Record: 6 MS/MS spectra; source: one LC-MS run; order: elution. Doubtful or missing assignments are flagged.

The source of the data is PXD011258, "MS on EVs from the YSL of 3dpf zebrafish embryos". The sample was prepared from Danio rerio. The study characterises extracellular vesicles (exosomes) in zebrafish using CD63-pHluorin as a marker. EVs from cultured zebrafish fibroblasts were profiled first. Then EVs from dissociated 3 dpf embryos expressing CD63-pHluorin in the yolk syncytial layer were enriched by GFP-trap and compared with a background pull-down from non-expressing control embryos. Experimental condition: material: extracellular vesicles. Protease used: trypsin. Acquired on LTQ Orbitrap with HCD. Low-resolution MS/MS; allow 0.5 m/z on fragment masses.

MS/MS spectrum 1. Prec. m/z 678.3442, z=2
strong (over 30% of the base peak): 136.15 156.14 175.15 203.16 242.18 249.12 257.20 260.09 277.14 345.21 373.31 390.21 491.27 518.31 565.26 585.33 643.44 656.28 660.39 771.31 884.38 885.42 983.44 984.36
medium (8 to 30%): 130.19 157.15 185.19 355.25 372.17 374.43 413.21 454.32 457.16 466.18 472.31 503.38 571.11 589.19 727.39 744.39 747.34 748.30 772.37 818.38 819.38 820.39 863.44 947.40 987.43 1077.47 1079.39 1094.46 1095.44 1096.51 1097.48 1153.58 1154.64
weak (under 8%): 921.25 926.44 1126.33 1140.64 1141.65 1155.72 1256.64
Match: TTGIVLDAGDGVTH
Match confidence: 99%
Modifications: none
Theoretical neutral mass: 1354.6729 Da
Annotation: 156.14: y1 | 175.15: a2 | 185.19: b2-H2O | 203.16: b2 | 242.18: b3-H2O | 257.20: y2 | 260.09: b3 | 345.21: a4 | 355.25: b4-H2O | 373.31: b4 | 374.43: b4 M+1 | 413.21: y4 | 454.32: b5-H2O | 472.31: b5 | 585.33: b6 or y6 | 656.28: y7 | 771.31: y8 | 772.37: y8 M+1 | 884.38: y9 | 885.42: y9 M+1 | 926.44: b10-NH3 | 983.44: y10 | 984.36: y10 M+1 | 1096.51: y11 | 1153.58: y12 | 1154.64: y12 M+1

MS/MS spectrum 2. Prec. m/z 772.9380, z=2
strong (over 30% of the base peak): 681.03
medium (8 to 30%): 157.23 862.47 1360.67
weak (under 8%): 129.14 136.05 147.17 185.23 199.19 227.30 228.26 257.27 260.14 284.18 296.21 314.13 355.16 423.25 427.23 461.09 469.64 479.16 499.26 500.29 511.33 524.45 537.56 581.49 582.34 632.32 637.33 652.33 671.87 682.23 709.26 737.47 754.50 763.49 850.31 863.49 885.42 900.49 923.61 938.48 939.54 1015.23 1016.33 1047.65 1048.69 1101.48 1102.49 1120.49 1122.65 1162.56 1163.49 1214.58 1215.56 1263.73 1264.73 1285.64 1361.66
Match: ALPTDK(cam)PLASAYLK
Match confidence: 70%
Annotation: 129.14: y1-H2O | 136.05: imm Y | 147.17: y1 | 157.23: a2 | 185.23: b2 | 260.14: y2 | 423.25: y3 | 524.45: y9^2 | 581.49: y5 | 582.34: y5 M+1 | 632.32: y11^2 | 652.33: y6 | 681.03: y12^2 | 737.47: y13^2 | 763.49: b7-NH3 | 862.47: y8 | 863.49: y8 M+1 | 1047.65: y9 | 1048.69: y9 M+1 | 1122.65: b11 | 1162.56: y10 | 1163.49: y10 M+1 | 1263.73: y11 | 1264.73: y11 M+1 | 1285.64: b12 | 1360.67: y12 | 1361.66: y12 M+1

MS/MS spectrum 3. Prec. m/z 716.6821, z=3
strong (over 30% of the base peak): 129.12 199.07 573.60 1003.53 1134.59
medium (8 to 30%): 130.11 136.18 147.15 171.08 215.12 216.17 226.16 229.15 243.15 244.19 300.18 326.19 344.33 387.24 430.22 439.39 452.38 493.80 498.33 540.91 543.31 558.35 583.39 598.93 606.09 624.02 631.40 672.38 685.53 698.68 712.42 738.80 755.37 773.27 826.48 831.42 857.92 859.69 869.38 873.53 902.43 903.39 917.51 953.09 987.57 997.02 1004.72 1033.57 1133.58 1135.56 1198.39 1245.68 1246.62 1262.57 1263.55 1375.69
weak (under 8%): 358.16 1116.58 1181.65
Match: (cam)-VSADLETIQMTASLAM(ox)HEK
Match confidence: 70%
Annotation: 129.12: a1 or y1-H2O | 147.15: y1 | 226.16: b2-H2O | 244.19: b2 | 430.22: b4 | 543.31: b5 | 573.60: b10^2 | 624.02: b11^2 | 631.40: y5 | 672.38: b6 | 738.80: y13^2 | 755.37: b7-H2O | 773.27: b7 | 831.42: y7 | 859.69: b16-H2O^2 or y15^2 | 902.43: y8 | 903.39: y8 M+1 | 917.51: y16^2 | 953.09: y17^2 | 1003.53: y9 | 1004.72: y9 M+1 | 1116.58: y10-H2O | 1134.59: y10 | 1135.56: y10 M+1 | 1262.57: y11 | 1263.55: y11 M+1 | 1375.69: y12

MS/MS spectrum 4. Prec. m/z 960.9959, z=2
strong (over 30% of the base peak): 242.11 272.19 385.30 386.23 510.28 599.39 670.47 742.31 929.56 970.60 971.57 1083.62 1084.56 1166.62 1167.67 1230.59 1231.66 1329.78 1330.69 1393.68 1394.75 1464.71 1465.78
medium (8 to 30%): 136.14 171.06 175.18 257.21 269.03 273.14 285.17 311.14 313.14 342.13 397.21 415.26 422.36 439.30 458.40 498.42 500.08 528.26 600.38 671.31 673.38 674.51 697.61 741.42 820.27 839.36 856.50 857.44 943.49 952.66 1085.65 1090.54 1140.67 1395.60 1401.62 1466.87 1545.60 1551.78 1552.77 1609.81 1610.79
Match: IGAAGSAYM(ox)INDAATILPR
Match confidence: 99%
Modifications: oxidation on M9
Theoretical neutral mass: 1919.9775 Da
Annotation: 136.14: imm Y | 171.06: b2 | 175.18: y1 | 242.11: b3 | 272.19: y2 | 285.17: a4 | 313.14: b4 | 342.13: a5 | 385.30: y3 | 439.30: b6-H2O | 498.42: y4 | 510.28: b7-H2O | 528.26: b7 | 599.39: y5 | 670.47: y6 | 671.31: y6 M+1 | 673.38: b8-H2O | 697.61: y12^2 | 741.42: y7 | 820.27: b9-H2O | 856.50: y8 | 970.60: y9 | 1083.62: y10 | 1084.56: y10 M+1 | 1230.59: y11 | 1231.66: y11 M+1 | 1393.68: y12 | 1464.71: y13 | 1465.78: y13 M+1 | 1551.78: y14 | 1552.77: y14 M+1

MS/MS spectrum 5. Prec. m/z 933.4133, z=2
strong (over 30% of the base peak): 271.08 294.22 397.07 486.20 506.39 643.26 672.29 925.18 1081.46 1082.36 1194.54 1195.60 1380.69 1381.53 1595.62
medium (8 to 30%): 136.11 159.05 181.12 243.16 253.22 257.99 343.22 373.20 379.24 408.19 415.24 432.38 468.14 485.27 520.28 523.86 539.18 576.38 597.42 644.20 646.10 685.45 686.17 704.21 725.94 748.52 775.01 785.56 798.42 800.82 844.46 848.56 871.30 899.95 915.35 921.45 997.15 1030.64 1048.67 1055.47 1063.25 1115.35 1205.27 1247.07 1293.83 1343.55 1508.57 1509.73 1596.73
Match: (ac)-VESGAWIC(cam)YDHPDFK
Match confidence: 90%
Modifications: acetylation on the N-terminus and carbamidomethylation on C8
Theoretical neutral mass: 1864.8090 Da
Organism: Danio rerio
Annotation: 136.11: imm Y | 159.05: imm W | 243.16: a2 | 253.22: b2-H2O | 271.08: b2 | 294.22: y2 | 415.24: b4 | 468.14: b5-H2O | 486.20: b5 | 506.39: y4 | 643.26: y5 | 644.20: y5 M+1 | 672.29: b6 | 798.42: y13^2 | 921.45: y7 | 1081.46: y8 | 1082.36: y8 M+1 | 1194.54: y9 | 1380.69: y10 | 1381.53: y10 M+1 | 1508.57: y12 | 1595.62: y13 | 1596.73: y13 M+1

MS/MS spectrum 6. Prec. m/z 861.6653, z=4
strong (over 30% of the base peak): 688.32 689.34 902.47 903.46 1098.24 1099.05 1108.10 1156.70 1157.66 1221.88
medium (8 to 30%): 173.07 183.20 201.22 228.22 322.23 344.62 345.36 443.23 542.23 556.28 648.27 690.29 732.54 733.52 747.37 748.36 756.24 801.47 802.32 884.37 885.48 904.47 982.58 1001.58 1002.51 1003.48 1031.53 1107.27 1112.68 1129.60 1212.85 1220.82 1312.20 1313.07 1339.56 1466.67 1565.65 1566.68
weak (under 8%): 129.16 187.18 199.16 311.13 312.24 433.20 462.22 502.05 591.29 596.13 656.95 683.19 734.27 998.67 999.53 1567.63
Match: TVESDSHGAFC(cam)FQVKPGDYSVQVTLPESEVK picked at isotope +3
Match confidence: 98%
Modifications: carbamidomethylation on C11
Theoretical neutral mass: 3439.6242 Da
Organism: Danio rerio
Annotation: 129.16: y1-H2O | 173.07: a2 | 183.20: b2-H2O | 201.22: b2 | 228.22: y2-H2O | 344.62: y6^2 | 462.22: y4 | 591.29: y5 | 596.13: b11^2 | 688.32: y6 | 689.34: y6 M+1 | 734.27: b13^2 | 756.24: b7 | 801.47: y7 | 802.32: y7 M+1 | 884.37: b9 | 902.47: y8 | 903.46: y8 M+1 | 1001.58: y9 | 1002.51: y9 M+1 | 1031.53: b10 | 1099.05: b30^3 | 1107.27: b20^2 | 1129.60: y10 | 1156.70: b21^2 | 1220.82: b22^2 | 1466.67: b13 | 1565.65: b14 | 1566.68: b14 M+1